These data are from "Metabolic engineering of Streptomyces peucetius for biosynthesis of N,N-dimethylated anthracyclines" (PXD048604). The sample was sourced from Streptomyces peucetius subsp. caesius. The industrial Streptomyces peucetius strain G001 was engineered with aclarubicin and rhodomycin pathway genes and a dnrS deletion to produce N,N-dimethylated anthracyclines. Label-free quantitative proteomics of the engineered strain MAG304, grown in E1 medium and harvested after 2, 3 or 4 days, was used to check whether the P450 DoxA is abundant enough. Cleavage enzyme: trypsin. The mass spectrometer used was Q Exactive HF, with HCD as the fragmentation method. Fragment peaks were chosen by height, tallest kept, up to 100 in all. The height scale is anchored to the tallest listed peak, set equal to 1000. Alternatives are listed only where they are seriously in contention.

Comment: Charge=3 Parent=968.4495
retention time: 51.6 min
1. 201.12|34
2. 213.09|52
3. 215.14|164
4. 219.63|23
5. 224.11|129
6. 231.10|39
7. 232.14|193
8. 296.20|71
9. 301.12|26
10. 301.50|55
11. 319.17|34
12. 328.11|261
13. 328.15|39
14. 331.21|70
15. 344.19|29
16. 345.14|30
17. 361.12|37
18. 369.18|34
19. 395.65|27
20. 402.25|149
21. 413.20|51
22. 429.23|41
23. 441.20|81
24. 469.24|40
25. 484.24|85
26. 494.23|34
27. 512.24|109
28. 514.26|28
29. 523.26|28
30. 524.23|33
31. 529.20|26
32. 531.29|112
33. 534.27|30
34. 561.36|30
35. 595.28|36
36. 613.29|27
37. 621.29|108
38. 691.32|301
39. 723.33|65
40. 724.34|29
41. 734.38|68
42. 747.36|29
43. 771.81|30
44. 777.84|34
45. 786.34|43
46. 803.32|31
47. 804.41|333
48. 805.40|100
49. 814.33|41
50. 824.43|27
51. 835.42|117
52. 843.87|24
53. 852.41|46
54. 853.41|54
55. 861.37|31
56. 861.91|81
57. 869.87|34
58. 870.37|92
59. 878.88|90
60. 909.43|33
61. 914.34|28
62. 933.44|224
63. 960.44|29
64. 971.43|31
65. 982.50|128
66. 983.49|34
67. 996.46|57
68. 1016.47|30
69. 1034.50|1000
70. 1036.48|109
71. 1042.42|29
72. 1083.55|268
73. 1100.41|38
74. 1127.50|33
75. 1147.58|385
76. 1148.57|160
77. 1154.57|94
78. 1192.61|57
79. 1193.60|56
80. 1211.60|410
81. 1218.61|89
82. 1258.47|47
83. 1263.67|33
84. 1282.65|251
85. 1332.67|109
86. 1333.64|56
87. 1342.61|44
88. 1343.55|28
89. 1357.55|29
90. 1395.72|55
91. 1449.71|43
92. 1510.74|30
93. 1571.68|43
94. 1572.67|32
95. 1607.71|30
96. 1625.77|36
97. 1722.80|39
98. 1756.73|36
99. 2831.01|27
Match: LTVDGTAGHGSMTNNDNAITELC(cam)EAVGR
Probability correct: 0.99
Chemical formula: C116H191N37O46S2
Explained intensity: 49%
Bond coverage: 19 of 27
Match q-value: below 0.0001
From protein: M20/M25/M40 family metallo-hydrolase (OGH68_07065, A0ABY6I5I4)
Location: 211-238
Species: Streptomyces peucetius
Measured neutral mass: 2902.327 Da
Labelled peaks:
  232.14 y2 +GR
  331.21 y3 +V
  402.25 y4 +A
  531.29 y5 +E
  691.32 y6 +C(cam)
  804.41 y7 +L
  933.44 y8 +E
  1034.50 y9 +T
  1147.58 y10 +I
  1218.61 y11 +A
  1332.67 y12 +N
  724.34 y13^2 +D
  215.14 b2 +LT
  429.23 b4 +VD
  852.41 b9
  909.43 b10 +G
  996.46 b11 +S
  1127.50 b12 +M
  1342.61 b14 +TN
  1571.68 b16 +ND
  786.34 b16^2
  1756.73 b18 +NA
  878.88 b18^2
  514.26 y5-NH3
  1016.47 y9-H2O
  296.20 b3-H2O
  777.84 b16-NH3^2
  869.87 b18-H2O^2
  870.37 b18-NH3^2
  824.43 a9
  201.12 int. TV
  213.09 int. TE-H2O
  231.10 int. TE
  345.14 int. DGTA
  361.12 int. C(cam)EA
Probable co-eluting peptide: ITPDDLAGATFTISNTGSR [z=2] - y3 319.17, y6 621.29, y7 734.38, y8 835.42, y9 982.50, y10 1083.55, y12 1211.60, y14 1395.72, y15 1510.74, y16 1625.77